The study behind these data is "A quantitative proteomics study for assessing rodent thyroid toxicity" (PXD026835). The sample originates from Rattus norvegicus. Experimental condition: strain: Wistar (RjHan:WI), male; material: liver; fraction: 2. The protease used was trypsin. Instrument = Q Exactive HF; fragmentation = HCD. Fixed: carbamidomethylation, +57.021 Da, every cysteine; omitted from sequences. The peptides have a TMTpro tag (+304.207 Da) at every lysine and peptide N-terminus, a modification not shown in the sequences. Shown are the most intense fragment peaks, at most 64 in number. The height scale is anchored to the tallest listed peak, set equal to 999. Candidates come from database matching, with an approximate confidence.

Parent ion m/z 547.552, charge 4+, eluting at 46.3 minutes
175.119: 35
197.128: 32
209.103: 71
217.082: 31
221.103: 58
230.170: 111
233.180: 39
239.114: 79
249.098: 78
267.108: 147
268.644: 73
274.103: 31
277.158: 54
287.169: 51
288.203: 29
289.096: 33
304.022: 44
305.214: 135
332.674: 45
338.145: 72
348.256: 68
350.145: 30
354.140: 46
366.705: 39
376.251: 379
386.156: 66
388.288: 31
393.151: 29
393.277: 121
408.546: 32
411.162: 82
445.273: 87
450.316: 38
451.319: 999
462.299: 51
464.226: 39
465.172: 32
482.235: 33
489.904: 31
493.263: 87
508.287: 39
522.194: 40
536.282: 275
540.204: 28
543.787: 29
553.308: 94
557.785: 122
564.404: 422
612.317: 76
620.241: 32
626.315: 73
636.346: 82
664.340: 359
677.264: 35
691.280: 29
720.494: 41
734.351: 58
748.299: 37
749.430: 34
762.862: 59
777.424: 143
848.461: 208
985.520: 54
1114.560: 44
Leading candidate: ACQIAHEHTDGVIK (prob. 0.99)
Share of listed intensity explained: 74%
Precursor neutral mass: 2186.179 Da
Residues whose order the peaks leave open: T9-D10
Explained peaks: 209.103 = internal AH, 217.082 = internal TD, 221.103 = internal HT-H2O, 239.114 = internal HT, 249.098 = internal HE-H2O, 267.108 = internal HE, 274.103 = internal TDG, 289.096 = internal CQ, 305.214 = intact tag, 338.145 = internal AHE, 348.256 = a1, 354.140 = internal HTD, 376.251 = b1, 411.162 = internal HTDG, 451.319 = y1, 489.904 = b10+++, 493.263 = b6++, 508.287 = a2, 536.282 = b2, 557.785 = b7++, 564.404 = y2, 626.315 = b8++, 636.346 = a3, 664.340 = b3, 720.494 = y4, 734.351 = b10++, 749.430 = a4, 762.862 = b11++, 777.424 = b4, 848.461 = b5, 985.520 = b6, 1114.560 = b7